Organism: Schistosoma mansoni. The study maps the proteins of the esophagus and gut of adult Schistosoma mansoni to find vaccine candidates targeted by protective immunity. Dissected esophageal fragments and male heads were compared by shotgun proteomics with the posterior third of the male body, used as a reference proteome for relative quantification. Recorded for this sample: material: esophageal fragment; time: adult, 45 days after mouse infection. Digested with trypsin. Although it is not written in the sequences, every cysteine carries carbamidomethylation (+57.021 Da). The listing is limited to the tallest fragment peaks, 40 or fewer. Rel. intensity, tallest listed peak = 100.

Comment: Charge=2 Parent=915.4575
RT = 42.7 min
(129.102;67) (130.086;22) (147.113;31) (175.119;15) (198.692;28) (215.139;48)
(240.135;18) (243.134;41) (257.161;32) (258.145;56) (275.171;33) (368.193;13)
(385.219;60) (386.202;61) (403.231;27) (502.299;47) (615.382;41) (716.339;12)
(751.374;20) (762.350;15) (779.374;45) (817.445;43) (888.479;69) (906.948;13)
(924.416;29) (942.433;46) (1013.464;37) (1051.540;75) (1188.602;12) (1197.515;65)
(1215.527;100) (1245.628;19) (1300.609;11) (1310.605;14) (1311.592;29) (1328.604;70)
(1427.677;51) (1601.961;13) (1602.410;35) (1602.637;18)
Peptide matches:
1. ELLDNGHYASDIVQQK [99%]
PTMs: none | Molecular formula: C79H124N22O28 | Intensity explained: 90% | Backbone bonds with an ion: 11 of 15 | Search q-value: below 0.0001 | Protein match: Spectrin alpha chain (A0A5K4F8H0) | Position in protein: 1351-1366 | Order not fixed by the main ion series: E1-L2, L3-N5, S10-D11
What each peak is: y1-H2O (129.10), y1-NH3 (130.09), y1 (147.11), a2 (215.14), b2 (243.13), y2-H2O (257.16), y2-NH3 (258.15), y2 (275.17), y3-H2O (385.22), y3-NH3 (386.20), y3 (403.23), y4 (502.30), y5 (615.38), a7 (751.37), b7-NH3 (762.35), b7 (779.37), y7 (817.45), y8 (888.48), precursor-NH3^2 (906.95), b8-H2O (924.42), b8 (942.43), b9 (1013.46), y9 (1051.54), y10 (1188.60), b11-H2O (1197.52), b11 (1215.53), y11 (1245.63), a12 (1300.61), b12-H2O (1310.61), b12-NH3 (1311.59), b12 (1328.60), b13 (1427.68)